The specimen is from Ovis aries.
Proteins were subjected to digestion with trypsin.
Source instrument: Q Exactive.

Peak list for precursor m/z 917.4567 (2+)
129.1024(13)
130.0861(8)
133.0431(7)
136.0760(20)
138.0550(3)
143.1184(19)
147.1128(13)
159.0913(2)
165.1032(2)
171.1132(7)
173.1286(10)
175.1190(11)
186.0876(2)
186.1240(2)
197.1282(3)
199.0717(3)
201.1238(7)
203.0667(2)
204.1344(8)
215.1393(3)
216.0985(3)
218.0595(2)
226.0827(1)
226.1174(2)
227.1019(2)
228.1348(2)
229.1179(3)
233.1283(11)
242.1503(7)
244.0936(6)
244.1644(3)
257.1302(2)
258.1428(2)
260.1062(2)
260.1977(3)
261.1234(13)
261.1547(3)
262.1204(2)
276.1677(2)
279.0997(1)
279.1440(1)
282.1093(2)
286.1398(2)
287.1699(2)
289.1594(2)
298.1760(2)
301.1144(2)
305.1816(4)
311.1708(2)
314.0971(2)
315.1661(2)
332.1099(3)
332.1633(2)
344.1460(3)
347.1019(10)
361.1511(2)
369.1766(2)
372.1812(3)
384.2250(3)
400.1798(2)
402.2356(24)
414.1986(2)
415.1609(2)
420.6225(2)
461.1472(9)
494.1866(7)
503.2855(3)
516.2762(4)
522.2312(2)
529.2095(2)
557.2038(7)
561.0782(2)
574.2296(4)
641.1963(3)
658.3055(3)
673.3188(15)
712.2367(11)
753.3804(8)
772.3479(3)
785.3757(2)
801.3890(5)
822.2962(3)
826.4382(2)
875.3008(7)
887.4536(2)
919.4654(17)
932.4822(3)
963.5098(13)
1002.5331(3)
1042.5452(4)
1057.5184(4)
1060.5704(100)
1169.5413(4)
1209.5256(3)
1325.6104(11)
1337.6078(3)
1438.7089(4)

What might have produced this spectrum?
TVC(+57.02)GENLPPLSYDQLK
Estimated probability: 99%
Alternative assignments: none close

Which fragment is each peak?
  129.1024 y1-H2O
  130.0861 y1-NH3
  133.0431 immonium C(cam)
  136.0760 immonium Y
  147.1128 y1
  173.1286 a2
  201.1238 b2
  260.1977 y2
  298.1760 internal PLS
  301.1144 internal GEN
  347.1019 internal C(+57.02)GE
  361.1511 b3
  414.1986 internal GENL
  461.1472 internal C(+57.02)GEN
  494.1866 internal SYDQ
  503.2855 y4
  529.2095 b5-H2O
  673.3188 internal PPLSYD
  753.3804 y6
  963.5098 y8
  1060.5704 y9

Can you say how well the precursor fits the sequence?
Computed m/z 917.4562, giving +0.5 ppm error.